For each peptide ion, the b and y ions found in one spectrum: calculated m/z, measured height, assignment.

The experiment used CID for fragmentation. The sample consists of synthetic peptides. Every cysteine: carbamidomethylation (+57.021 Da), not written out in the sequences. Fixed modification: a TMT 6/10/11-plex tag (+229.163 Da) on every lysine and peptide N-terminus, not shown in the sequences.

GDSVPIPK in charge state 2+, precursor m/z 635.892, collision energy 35
287.192 2 b1
376.276 4 y1
402.219 28 b2
473.328 100 y2
489.251 22 b3
586.413 3 y3
588.319 56 b4
683.465 61 y4
685.372 9 b5
782.534 5 y5
798.456 41 b6
869.566 18 y6
984.593 2 y7

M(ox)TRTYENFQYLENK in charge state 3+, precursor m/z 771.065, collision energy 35
376.276 25 y1
490.319 75 y2
619.361 100 y3
708.843 100 b9^2+
732.445 75 y4
735.402 50 b4
790.374 75 b10^2+
846.916 100 b11^2+
895.509 75 y5
911.438 50 b12^2+
917.470 25 y12^2+

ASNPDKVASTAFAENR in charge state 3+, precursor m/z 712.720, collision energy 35
289.162 64 y2
301.207 21 b1
388.239 19 b2
418.204 4 y3
448.217 1 y8^2+
489.242 13 y4
502.282 63 b3
536.314 74 b6^2+
585.848 86 b7^2+
599.335 22 b4
621.366 49 b8^2+
636.310 18 y5
664.882 32 b9^2+
714.362 11 b5
715.406 16 b10^2+
750.925 64 b11^2+
769.412 4 y12^2+
808.395 17 y7
817.939 64 y13^2+
824.459 39 b12^2+
859.978 38 b13^2+
874.960 10 y14^2+
895.427 40 y8
918.476 49 y15^2+
924.499 100 b14^2+
966.464 51 y9
981.520 44 b15^2+
1065.532 17 y10
1071.620 2 b6
1170.688 2 b7
1241.725 1 b8
1328.757 1 b9
1422.790 2 y11

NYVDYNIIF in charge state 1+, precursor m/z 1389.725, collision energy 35
507.276 6 b2
606.345 9 b3
721.372 46 b4
884.435 18 b5
998.478 55 b6
1111.562 100 b7
1224.646 99 b8